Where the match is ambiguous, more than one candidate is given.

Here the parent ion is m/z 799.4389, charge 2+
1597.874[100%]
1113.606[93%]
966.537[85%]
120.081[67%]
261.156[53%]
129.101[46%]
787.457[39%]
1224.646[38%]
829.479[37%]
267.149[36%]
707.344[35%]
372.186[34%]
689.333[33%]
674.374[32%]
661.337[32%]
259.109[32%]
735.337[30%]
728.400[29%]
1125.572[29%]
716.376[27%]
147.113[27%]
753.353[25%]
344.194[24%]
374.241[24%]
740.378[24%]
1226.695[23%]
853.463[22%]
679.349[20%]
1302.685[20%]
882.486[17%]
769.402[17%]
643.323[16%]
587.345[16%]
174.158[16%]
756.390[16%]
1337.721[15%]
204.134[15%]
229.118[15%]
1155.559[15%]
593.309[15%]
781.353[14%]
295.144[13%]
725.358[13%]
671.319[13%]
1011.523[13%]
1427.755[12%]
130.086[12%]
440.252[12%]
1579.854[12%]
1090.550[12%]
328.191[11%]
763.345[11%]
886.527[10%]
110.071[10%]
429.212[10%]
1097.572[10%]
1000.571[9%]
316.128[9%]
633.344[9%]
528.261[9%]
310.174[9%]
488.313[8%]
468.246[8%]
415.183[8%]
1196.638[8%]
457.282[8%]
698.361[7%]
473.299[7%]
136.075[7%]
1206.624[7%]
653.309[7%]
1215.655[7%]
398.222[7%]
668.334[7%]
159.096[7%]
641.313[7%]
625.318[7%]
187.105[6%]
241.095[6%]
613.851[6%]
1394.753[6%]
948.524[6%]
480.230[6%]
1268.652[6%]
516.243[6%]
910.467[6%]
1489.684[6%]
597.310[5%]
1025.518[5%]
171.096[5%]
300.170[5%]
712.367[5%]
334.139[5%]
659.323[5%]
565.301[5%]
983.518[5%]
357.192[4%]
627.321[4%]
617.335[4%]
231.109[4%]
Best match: GSNLLFHLENVLGGK
Estimated confidence: 99%
Formula: C72H116N20O21; Mass error: +0.5 ppm; Intensity explained: 50%; Stretches of unproven order: G1-L4
What each peak is: Imm-H (110.071) | Imm-F (120.081) | y1-H2O (129.101) | y1-NH3 (130.086) | y1 (147.113) | y2-NH3 (187.105) | y2 (204.134) | a3 (231.109) | b3-H2O (241.095) | y3 (261.156) | a4 (344.194) | b4 (372.186) | y4 (374.241) | internal LFH (398.222) | b5-NH3 (468.246) | y6 (587.345) | y11²⁺ (613.851) | b7 (769.402) | y8 (829.479) | b8 (882.486) | y9-H2O (948.524) | y9 (966.537) | b9 (1011.523) | a10 (1097.572) | y10 (1113.606) | b10 (1125.572) | a11 (1196.638) | b11-H2O (1206.624) | b11 (1224.646) | y11 (1226.695) | b12 (1337.721) | b13 (1394.753) | prec (1597.874)

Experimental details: Proteolytic enzyme: trypsin.